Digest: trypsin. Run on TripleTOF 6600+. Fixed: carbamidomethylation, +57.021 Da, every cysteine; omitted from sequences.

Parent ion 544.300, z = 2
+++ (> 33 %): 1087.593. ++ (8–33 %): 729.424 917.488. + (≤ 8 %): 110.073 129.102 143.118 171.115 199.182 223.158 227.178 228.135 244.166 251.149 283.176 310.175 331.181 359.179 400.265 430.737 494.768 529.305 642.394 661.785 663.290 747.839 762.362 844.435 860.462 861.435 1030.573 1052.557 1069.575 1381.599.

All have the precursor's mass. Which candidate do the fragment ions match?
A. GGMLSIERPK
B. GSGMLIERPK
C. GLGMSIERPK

Option C.

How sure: 99%
Assigned peaks:
y2+	244.166
y3+	400.265
y4+	529.305
y5+	642.394
y6+	729.424
y7+	860.462
y7++	430.737
y8+	917.488
y9+	1030.573
b2+	171.115
b3+	228.135
b4+	359.179
b8+	844.435
y1-H2O+	129.102
a2+	143.118
a4+	331.181
precursor+	1087.593